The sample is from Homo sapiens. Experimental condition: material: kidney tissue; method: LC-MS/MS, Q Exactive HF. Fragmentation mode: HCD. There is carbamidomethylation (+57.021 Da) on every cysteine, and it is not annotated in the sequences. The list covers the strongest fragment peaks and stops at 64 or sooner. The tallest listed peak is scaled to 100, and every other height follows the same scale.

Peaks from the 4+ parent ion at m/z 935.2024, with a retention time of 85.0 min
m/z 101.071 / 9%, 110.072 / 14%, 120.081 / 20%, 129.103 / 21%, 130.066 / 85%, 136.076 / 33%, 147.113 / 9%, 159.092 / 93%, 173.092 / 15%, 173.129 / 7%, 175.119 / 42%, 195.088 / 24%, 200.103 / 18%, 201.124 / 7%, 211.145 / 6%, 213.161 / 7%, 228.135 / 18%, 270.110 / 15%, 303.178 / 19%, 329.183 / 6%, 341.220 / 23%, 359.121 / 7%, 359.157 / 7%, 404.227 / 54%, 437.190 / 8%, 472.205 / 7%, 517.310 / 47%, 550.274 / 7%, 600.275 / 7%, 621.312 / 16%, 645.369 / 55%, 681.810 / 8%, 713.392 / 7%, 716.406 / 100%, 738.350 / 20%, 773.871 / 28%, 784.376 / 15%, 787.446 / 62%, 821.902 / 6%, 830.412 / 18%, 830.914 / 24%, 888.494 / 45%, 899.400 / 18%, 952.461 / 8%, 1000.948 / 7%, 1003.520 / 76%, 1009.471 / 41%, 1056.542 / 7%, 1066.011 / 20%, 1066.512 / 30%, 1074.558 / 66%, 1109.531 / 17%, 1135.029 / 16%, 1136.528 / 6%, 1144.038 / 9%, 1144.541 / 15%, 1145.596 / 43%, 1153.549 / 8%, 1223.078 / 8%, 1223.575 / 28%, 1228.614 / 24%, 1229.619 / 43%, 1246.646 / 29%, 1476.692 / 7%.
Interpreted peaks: 101.07 (imm Q), 110.07 (imm H), 136.08 (imm Y), 159.09 (imm W), 173.09 (internal TA), 173.13 (internal LS-CO), 175.12 (y1), 195.09 (b2), 200.10 (internal AQ), 201.12 (internal LS), 228.14 (internal LN), 303.18 (y2), 359.12 (internal NED), 359.16 (internal TAAD), 404.23 (y3), 437.19 (b4), 472.21 (internal LNED), 517.31 (y4), 550.27 (b5), 600.28 (b11++), 621.31 (b6), 645.37 (y5), 681.81 (b12++), 716.41 (y6), 738.35 (b13++), 773.87 (b14++), 784.38 (b7), 787.45 (y7), 821.90 (b15-NH3++), 830.41 (b15++), 830.91 (b15++ 13C), 888.49 (y8), 899.40 (b8), 1000.95 (b18-NH3++), 1003.52 (y9), 1009.47 (b18++), 1056.54 (y10-H2O), 1066.01 (b19++), 1066.51 (b10-H2O), 1074.56 (y10), 1109.53 (b20++), 1144.04 (b21-H2O++), 1144.54 (b21-H2O++ 13C), 1145.60 (y11), 1229.62 (y12-NH3), 1246.65 (y12)
Interpretation: GHNQLAYDGKDYIALNEDLSSWTAADTAAQITQR selected as M+1
ID confidence: highly likely, 90%
Theoretical neutral mass: 3735.7765 Da | Cleavages seen: 26 of 33 | Observed mass: 3736.780 Da (M+1 peak) | Order taken from the database: G1-H2, N3-Q4, G9-D11, N16-D18, S21-W22